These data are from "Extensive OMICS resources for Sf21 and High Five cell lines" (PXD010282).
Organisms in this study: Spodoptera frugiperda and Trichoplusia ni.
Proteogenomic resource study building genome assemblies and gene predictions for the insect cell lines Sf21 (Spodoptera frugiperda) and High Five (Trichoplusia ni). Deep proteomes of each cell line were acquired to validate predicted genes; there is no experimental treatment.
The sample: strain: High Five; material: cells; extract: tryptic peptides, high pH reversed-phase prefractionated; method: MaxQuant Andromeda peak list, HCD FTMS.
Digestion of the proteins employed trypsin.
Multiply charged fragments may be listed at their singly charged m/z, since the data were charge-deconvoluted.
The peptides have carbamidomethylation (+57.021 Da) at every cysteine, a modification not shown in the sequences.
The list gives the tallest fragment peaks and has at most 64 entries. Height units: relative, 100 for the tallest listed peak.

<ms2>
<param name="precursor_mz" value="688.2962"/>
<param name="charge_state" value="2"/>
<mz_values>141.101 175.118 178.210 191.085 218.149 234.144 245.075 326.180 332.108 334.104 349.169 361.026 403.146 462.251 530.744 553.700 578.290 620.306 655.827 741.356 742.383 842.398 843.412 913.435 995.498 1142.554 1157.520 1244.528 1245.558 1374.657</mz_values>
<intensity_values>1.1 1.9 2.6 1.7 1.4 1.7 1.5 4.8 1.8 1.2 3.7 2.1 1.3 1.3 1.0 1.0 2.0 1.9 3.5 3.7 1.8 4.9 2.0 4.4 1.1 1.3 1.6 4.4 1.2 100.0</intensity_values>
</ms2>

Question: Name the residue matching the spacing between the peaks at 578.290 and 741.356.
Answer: Observed 163.066, residue mass 163.063, matched to tyrosine (Y).

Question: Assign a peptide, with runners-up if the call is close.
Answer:
* MSDEATYTCVAK: confident, 99%

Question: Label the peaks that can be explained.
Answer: {"191.085": "a2", "218.149": "y2", "334.104": "b3", "578.290": "y5", "741.356": "y6", "842.398": "y7", "913.435": "y8", "1157.520": "y10", "1244.528": "y11"}

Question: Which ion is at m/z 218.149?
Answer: The ion y2 accounts for m/z 218.149: the last 2 residues (AK), charge 1+.

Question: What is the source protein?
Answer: Cell adhesion molecule Dscam2 isoform X1 (LOC118265174, A0A9R0EA21, Spodoptera frugiperda), residues 586 to 597; the same sequence is also encoded elsewhere (other genes: 2).